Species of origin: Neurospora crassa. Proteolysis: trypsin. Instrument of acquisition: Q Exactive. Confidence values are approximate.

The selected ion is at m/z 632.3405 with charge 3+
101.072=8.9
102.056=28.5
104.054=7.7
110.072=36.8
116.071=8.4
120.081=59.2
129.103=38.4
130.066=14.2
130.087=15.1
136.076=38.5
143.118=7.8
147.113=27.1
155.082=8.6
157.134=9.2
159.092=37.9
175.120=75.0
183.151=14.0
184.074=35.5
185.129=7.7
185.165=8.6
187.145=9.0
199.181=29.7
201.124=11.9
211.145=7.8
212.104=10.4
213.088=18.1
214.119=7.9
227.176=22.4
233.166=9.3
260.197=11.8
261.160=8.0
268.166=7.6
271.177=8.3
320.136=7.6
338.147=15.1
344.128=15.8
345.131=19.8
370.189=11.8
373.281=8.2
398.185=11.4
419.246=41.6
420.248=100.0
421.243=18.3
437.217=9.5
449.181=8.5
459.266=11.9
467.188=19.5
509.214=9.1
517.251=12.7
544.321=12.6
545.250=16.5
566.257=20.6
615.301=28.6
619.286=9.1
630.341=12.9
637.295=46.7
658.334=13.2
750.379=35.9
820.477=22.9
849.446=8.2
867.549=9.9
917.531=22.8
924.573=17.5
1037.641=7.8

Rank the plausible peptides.
EAHEVALVEPGGWFLLK
Est. probability: 0.99
Could also be: none in contention

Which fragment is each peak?
* 102.056 = a1
* 110.072 = immonium H
* 120.081 = immonium F
* 129.103 = y1-H2O
* 130.087 = y1-NH3
* 147.113 = y1
* 159.092 = immonium W
* 187.145 = y3 2+
* 212.104 = int. PGG
* 260.197 = y2
* 320.136 = b3-H2O
* 338.147 = b3
* 373.281 = y3
* 398.185 = int. PGGW
* 437.217 = int. AHEV
* 449.181 = b4-H2O
* 459.266 = y8 2+
* 467.188 = b4
* 545.250 = int. PGGWF
* 566.257 = b5
* 619.286 = b6-H2O
* 637.295 = b6
* 658.334 = int. PGGWFL
* 750.379 = b7
* 820.477 = y7
* 849.446 = b8
* 917.531 = y8

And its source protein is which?
ADF-H domain-containing protein (NCU00432, U9W3H7), residues 13 to 29.

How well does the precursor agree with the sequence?
The theoretical m/z is 632.3402, which gives an error of +0.4 ppm.